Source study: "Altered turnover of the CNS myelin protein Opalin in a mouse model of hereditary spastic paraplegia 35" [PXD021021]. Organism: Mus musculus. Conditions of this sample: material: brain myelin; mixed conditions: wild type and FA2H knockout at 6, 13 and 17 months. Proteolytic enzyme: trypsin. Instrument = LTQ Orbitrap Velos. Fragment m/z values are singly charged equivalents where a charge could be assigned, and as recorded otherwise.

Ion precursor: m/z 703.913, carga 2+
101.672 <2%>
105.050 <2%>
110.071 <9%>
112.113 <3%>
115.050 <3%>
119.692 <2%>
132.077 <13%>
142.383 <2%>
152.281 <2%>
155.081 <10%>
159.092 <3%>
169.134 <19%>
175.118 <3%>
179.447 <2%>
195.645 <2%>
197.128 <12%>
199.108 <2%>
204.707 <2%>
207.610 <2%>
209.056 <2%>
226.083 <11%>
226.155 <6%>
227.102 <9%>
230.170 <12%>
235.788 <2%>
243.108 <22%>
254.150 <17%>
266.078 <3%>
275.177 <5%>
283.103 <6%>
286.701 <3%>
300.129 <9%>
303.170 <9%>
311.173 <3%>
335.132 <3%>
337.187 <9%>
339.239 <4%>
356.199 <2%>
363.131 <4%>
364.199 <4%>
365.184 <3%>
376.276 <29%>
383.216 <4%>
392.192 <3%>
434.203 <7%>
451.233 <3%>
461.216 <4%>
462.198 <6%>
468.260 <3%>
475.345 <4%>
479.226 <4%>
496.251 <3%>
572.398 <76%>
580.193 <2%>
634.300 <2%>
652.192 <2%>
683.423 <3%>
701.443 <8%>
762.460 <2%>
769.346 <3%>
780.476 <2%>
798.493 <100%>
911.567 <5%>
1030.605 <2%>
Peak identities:
y1+ +K[+229.1629] 376.28
y2+ +V 475.35
y3+ +P 572.40
y4+ +E 701.44
y5+ +P 798.49
b2+ +NQ 243.11
b3+ +G 300.13
b5+ +PV 496.25
y4-H2O+ 683.42
y5-H2O+ 780.48
b2-NH3+ 226.08
b3-NH3+ 283.10
b5-NH3+ 479.23
a5+ 468.26
int. GP 155.08
int. PV-CO 169.13
int. PV 197.13
int. PE-CO 199.11
int. PE 227.10
int. GPV 254.15
cleaved tag 230.17
Likeliest peptide: NQGPVIPEPVK[+229.1629] [99%]
Formula: C61[13C]4H108N15[15N]O18 | Monoisotopic mass: 1405.8132 Da | Share of listed intensity explained: 70% | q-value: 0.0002 | Source protein: Microtubule-associated protein 6 (Map6, Q7TSJ2) | Precursor neutral mass: 1405.811 Da | Order taken from the database: N1-Q2, P4-V5